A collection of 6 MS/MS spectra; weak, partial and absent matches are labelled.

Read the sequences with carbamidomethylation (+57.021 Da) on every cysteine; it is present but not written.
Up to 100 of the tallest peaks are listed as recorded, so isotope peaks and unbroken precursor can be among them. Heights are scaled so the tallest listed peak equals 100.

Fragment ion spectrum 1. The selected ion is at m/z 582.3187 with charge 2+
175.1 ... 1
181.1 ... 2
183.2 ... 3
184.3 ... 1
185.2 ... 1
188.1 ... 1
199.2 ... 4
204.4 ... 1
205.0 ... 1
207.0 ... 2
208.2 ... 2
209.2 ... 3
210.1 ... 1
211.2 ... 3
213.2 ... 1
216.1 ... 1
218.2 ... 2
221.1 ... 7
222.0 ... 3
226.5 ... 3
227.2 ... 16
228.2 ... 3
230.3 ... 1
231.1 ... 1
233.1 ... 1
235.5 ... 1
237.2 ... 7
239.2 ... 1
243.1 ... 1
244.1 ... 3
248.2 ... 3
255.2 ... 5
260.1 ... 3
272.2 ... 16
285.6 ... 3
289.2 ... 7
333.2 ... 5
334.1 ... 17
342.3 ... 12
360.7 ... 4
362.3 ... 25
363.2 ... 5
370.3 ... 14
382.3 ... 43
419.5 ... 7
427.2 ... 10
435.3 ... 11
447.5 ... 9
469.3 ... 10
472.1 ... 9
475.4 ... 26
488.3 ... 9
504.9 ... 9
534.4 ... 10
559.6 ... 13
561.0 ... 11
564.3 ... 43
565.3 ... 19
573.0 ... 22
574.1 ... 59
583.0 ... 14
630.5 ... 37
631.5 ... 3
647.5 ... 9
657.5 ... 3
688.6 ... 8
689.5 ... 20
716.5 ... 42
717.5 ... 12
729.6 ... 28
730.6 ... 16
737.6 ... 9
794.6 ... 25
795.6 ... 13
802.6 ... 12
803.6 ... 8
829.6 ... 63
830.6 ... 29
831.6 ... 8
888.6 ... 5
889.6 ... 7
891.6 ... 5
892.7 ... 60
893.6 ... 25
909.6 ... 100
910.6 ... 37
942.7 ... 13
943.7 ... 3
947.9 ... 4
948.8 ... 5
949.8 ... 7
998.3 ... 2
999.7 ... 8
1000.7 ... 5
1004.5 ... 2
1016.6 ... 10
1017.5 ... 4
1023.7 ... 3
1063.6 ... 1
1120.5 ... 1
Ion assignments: 362.3 is y3 +SQK, 475.4 is y4 +I, 737.6 is y6 +YV, 794.6 is y7 +G, 909.6 is y8 +D, 255.2 is b2 +(+42.01)-VL, 370.3 is b3 +D, 427.2 is b4 +G, 689.5 is b6 +YV, 802.6 is b7 +I, 889.6 is b8 +S, 891.6 is y8-H2O, 237.2 is b2-H2O, 999.7 is b9-H2O, 227.2 is a2, 342.3 is a3, 363.2 is y3+i, 795.6 is y7+i, 803.6 is b7+i, 910.6 is y8+i
Best candidate: (+42.01)-VLDGYVISQK
Confidence in the match: 0.85

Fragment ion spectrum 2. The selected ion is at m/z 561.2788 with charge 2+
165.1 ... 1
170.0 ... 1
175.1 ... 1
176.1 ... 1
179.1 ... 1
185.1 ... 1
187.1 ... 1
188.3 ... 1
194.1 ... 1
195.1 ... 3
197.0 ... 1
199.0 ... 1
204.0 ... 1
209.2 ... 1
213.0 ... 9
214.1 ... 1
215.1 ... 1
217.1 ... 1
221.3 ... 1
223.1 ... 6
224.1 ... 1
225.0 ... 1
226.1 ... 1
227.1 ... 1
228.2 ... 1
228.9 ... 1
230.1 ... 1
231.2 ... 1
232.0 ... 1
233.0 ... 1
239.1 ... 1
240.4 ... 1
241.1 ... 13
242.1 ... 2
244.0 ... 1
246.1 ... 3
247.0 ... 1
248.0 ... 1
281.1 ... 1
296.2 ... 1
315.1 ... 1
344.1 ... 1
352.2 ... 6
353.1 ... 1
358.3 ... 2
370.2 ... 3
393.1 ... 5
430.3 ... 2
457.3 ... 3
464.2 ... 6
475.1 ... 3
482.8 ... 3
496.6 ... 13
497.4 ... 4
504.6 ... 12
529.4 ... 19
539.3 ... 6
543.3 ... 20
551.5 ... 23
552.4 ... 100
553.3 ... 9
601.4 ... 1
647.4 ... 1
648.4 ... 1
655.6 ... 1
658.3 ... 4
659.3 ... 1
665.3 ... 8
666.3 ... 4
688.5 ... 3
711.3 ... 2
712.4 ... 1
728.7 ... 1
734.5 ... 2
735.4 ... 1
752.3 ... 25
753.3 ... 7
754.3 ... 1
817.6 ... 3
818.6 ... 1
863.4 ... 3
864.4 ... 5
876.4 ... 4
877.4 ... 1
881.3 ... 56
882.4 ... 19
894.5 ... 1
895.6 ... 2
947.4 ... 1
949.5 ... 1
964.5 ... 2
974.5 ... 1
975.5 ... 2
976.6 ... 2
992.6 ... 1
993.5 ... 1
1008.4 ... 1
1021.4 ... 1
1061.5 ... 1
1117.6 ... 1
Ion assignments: 246.1 is y2 +VK, 393.1 is y3 +M(+15.99), 464.2 is y4 +A, 665.3 is y6 +NS, 752.3 is y7 +S, 881.3 is y8 +E, 241.1 is b2 +(+26.02)-LT, 370.2 is b3 +E, 457.3 is b4 +S, 658.3 is b6 +NS, 876.4 is b8 +AM(+15.99), 863.4 is y8-H2O, 864.4 is y8-NH3, 964.5 is y9-H2O, 482.8 is y9-H2O^2, 223.1 is b2-H2O, 352.2 is b3-H2O, 213.0 is a2, 543.3 is a5, 552.4 is prec-H2O^2, 353.1 is b3-H2O+i, 659.3 is b6+i, 666.3 is y6+i, 753.3 is y7+i, 877.4 is b8+i, 882.4 is y8+i
Best candidate: (+26.02)-LTESNSAM(+15.99)VK
Confidence in the match: 0.50

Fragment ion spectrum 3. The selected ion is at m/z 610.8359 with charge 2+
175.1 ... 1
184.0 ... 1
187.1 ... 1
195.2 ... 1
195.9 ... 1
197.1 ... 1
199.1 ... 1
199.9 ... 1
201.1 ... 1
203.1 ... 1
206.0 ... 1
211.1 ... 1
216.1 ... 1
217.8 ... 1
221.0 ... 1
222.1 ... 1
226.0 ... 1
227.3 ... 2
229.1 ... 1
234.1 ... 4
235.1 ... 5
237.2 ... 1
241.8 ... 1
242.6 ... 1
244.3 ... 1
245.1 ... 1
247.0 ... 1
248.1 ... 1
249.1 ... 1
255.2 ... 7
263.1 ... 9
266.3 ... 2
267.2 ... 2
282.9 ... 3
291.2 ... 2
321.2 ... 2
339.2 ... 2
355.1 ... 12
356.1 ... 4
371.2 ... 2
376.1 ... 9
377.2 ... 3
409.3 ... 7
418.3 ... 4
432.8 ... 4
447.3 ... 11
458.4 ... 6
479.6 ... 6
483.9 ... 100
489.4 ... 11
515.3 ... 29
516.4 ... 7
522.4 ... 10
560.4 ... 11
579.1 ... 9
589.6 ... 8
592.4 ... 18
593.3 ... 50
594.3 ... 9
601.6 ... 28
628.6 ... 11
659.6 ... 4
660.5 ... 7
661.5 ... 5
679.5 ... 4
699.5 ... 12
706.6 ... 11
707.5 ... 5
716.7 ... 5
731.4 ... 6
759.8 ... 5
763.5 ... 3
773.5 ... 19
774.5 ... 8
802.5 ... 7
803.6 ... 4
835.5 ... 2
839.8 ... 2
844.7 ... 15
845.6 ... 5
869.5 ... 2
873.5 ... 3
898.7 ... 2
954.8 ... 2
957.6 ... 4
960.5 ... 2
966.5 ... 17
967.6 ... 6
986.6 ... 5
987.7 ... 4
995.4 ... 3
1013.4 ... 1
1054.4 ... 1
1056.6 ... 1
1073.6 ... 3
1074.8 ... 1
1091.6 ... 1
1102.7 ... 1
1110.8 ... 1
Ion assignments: 458.4 is y4, 515.3 is y5 +G, 628.6 is y6 +L, 699.5 is y7 +A, 869.5 is y9 +GL, 966.5 is y10 +P, 483.9 is y10^2, 255.2 is b2 +(+26.02)-LD, 409.3 is b4 +PG, 522.4 is b5 +L, 593.3 is b6 +A, 706.6 is b7 +L, 763.5 is b8 +G, 516.4 is y5+i, 594.3 is b6+i, 707.5 is b7+i, 967.6 is y10+i
Best candidate: (+26.02)-LDPGLALGPGER
Confidence in the match: 0.90
Competing matches: DFLAGGVAAAISK with an M+1 precursor [0.05]
The evidence is split between these peptides.

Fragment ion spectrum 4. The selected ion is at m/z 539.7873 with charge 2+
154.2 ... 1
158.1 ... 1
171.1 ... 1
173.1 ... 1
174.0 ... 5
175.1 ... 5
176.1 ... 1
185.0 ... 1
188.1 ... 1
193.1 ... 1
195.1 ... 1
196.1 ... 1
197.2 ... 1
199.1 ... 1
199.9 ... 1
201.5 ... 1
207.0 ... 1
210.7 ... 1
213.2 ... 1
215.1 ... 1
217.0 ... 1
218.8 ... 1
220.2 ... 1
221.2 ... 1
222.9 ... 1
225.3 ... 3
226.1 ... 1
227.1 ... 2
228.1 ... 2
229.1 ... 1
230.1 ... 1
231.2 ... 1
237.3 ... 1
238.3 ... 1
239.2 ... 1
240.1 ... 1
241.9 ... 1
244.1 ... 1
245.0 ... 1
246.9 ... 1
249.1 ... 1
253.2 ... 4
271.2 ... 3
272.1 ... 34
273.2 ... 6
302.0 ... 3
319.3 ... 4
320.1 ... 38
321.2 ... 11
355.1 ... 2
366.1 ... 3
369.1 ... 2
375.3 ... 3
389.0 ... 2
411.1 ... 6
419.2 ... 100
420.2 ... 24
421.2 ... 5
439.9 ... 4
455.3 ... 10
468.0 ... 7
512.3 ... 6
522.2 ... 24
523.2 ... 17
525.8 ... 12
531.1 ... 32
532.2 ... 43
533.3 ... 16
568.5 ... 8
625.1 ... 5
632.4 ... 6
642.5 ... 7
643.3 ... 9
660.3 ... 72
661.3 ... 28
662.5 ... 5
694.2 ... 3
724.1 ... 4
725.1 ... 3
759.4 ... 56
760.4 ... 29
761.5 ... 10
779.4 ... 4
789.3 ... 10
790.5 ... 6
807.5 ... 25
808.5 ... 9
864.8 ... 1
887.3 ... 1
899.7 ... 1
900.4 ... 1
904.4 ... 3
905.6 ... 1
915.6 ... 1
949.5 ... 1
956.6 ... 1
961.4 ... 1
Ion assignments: 175.1 is y1 +R, 272.1 is y2 +P, 532.2 is y4 +LF, 660.3 is y5 +Q, 759.4 is y6 +V, 320.1 is b2 +TW(+31.99), 807.5 is b6, 904.4 is b7 +P, 302.0 is b2-H2O, 789.3 is b6-H2O, 779.4 is a6, 419.2 is b3 or y3, 643.3 is b5-NH3 or y5-NH3, 531.1 is prec-H2O^2, 533.3 is y4+i, 661.3 is y5+i, 760.4 is y6+i, 790.5 is b6-H2O+i, 808.5 is b6+i, 905.6 is b7+i
Best candidate: TW(+31.99)VQLFPR
Confidence in the match: 0.90

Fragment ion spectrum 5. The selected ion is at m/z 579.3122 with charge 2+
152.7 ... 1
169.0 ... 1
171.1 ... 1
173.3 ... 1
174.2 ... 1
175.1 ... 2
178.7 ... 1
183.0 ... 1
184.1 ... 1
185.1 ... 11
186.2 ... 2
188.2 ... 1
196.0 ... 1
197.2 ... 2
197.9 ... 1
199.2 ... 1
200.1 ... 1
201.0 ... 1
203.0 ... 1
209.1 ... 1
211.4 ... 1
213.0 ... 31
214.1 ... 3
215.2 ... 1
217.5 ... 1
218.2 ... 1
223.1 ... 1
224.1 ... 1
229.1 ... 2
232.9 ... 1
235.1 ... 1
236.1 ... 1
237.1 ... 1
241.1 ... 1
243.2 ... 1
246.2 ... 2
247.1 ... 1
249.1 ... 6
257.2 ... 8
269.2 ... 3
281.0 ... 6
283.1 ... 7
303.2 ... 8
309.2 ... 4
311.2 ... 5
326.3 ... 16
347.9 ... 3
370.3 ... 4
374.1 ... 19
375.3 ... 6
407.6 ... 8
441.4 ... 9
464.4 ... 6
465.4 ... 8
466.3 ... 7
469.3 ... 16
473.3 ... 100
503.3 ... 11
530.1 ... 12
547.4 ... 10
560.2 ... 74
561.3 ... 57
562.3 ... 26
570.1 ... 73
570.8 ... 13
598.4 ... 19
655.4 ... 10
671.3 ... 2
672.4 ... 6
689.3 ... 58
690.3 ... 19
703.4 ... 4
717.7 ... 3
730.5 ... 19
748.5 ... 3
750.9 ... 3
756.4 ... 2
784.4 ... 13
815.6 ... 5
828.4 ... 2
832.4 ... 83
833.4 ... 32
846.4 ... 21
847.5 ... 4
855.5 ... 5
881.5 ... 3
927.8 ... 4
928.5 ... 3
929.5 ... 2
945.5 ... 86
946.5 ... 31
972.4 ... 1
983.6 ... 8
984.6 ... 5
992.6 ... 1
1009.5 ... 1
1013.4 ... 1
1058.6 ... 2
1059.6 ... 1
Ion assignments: 303.2 is y2 +QR, 374.1 is y3 +A, 503.3 is y4 +E, 560.2 is y5 +G, 689.3 is y6 +E, 832.4 is y7 +E(+14.02), 945.5 is y8 +L, 473.3 is y8^2, 1058.6 is y9 +L, 530.1 is y9^2, 213.0 is b2 +VL, 326.3 is b3 +L, 469.3 is b4 +E(+14.02), 598.4 is b5 +E, 655.4 is b6 +G, 784.4 is b7 +E, 855.5 is b8 +A, 983.6 is b9 +Q, 671.3 is y6-H2O, 672.4 is y6-NH3, 928.5 is y8-NH3, 185.1 is a2, 441.4 is a4, 756.4 is a7, 570.1 is prec-H2O^2, 375.3 is y3+i, 690.3 is y6+i, 833.4 is y7+i, 929.5 is y8-NH3+i, 946.5 is y8+i, 984.6 is b9+i, 1059.6 is y9+i
Best candidate: VLLE(+14.02)EGEAQR
Confidence in the match: 0.90

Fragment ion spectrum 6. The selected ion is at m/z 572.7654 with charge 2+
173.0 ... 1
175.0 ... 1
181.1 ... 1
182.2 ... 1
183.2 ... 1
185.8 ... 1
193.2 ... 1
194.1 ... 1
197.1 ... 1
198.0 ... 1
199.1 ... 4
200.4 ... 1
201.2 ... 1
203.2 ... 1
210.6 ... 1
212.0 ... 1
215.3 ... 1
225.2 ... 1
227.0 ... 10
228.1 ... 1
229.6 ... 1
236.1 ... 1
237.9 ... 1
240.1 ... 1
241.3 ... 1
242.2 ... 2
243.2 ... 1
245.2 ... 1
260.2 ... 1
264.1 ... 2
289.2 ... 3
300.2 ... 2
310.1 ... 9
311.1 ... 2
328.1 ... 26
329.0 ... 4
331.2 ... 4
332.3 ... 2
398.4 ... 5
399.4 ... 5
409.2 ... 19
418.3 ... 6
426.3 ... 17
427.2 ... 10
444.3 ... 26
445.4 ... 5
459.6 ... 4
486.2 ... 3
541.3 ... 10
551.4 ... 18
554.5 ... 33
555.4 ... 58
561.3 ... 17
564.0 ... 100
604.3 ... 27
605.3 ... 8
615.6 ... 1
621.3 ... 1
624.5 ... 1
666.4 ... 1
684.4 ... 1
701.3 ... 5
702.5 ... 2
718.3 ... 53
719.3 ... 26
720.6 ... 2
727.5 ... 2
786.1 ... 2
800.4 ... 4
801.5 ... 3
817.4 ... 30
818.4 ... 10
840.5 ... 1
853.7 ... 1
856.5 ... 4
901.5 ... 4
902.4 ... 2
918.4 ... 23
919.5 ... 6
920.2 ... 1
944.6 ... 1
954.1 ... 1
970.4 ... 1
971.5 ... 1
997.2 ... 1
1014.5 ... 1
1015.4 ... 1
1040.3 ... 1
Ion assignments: 289.2 is y2 +NR, 418.3 is y3 +E, 604.3 is y5 +GE, 718.3 is y6 +N, 817.4 is y7 +V, 918.4 is y8 +T, 459.6 is y8^2, 227.0 is b2 +(+26.02)-EA, 328.1 is b3 +T, 427.2 is b4 +V, 541.3 is b5 +N, 727.5 is b7 +GE, 856.5 is b8 +E, 701.3 is y6-NH3, 800.4 is y7-NH3, 901.5 is y8-NH3, 310.1 is b3-H2O, 409.2 is b4-H2O, 199.1 is a2, 300.2 is a3, 564.0 is prec-H2O^2, 605.3 is y5+i, 702.5 is y6-NH3+i, 719.3 is y6+i, 801.5 is y7-NH3+i, 818.4 is y7+i, 902.4 is y8-NH3+i, 919.5 is y8+i
Best candidate: (+26.02)-EATVNGEENR
Confidence in the match: 0.85

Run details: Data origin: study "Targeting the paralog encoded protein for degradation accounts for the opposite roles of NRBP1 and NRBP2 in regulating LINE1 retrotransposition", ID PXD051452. Source species: Homo sapiens. Digestion was done with trypsin. Fragments were measured at unit resolution, so match them within 0.5 m/z.